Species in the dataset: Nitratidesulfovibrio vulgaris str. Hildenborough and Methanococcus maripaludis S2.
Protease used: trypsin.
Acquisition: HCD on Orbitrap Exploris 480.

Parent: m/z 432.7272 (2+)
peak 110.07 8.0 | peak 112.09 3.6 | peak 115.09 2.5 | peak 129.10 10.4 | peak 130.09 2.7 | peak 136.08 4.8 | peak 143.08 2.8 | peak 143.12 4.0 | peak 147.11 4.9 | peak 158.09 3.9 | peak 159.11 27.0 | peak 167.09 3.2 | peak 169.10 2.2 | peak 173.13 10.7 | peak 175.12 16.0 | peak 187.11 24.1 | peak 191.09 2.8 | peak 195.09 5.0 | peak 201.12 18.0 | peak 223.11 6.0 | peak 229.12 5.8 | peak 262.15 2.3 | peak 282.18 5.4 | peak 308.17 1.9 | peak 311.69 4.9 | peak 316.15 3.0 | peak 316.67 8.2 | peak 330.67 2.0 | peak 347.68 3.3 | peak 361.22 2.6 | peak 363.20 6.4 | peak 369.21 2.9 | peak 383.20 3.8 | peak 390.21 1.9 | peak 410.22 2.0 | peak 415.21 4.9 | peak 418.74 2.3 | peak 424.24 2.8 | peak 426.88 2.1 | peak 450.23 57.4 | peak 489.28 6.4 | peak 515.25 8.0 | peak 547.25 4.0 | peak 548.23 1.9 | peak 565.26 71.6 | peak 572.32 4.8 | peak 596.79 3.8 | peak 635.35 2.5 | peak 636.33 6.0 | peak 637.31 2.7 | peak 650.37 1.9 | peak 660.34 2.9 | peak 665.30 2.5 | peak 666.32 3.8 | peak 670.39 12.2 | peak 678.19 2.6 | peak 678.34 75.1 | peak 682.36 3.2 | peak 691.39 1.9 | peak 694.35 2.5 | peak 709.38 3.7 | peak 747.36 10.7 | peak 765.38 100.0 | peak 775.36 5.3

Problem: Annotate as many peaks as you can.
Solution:
- 175.12: y1
- 363.20: y3
- 450.23: y4
- 565.26: y5
- 678.34: y6
- 765.38: y7
- 187.11: b2
- 158.09: y1-NH3
- 547.25: y5-H2O
- 548.23: y5-NH3
- 660.34: y6-H2O
- 330.67: y6-H2O^2
- 747.36: y7-H2O
- 169.10: b2-H2O
- 282.18: b3-H2O
- 159.11: a2
- 173.13: internal SL-CO
- 201.12: internal SL
- 229.12: internal LD
- 316.15: internal SLD
- 112.09: Imm-R-NH3

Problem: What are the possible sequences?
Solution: VSLDSSTR 0.99

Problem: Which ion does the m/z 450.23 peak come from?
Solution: m/z 450.23 is identified as y4, representing the last 4 residues (SSTR), charge 1+.

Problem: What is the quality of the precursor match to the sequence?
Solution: Computed m/z 432.7247, giving +5.8 ppm error.